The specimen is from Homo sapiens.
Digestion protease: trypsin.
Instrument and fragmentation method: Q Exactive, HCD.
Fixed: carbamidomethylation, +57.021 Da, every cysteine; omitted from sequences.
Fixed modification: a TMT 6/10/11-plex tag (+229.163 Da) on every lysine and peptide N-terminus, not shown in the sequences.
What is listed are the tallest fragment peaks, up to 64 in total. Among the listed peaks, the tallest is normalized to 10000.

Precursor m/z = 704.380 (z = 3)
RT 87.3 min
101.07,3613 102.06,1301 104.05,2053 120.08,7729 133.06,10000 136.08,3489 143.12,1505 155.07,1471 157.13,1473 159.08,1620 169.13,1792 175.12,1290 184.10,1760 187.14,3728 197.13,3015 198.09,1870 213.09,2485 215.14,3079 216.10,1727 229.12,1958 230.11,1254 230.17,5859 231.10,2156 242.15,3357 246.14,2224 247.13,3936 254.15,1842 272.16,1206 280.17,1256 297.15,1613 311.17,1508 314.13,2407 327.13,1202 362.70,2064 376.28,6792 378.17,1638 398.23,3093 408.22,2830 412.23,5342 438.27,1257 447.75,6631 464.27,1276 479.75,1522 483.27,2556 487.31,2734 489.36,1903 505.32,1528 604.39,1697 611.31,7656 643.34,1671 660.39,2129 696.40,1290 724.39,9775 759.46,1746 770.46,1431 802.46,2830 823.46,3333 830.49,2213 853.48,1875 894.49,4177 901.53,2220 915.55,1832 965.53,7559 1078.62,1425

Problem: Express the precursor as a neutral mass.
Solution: It is 2110.118 Da, since (m/z − 1.00728) × 3 gives that value.

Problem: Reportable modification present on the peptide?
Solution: Yes, specifically oxidation on M3.

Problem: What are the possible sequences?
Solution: FSM[Oxidation]LVAAIQSAGLTETLN
Probability: 99%

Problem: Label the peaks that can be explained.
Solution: 101.07 -> immonium Q, 102.06 -> immonium E, 104.05 -> immonium M, 120.08 -> immonium F, 133.06 -> y1, 198.09 -> internal-SAG-H2O, 216.10 -> internal-SAG, 229.12 -> y2-NH3, 230.17 -> whole tag, 242.15 -> internal-VAA, 246.14 -> y2, 254.15 -> internal-GLT-H2O, 272.16 -> internal-GLT, 464.27 -> b2, 611.31 -> b3, 660.39 -> b4-CH4SO, 696.40 -> a4, 724.39 -> b4, 759.46 -> b5-CH4SO, 823.46 -> b5, 830.49 -> b6-CH4SO, 894.49 -> b6, 901.53 -> b7-CH4SO, 965.53 -> b7, 1078.62 -> b8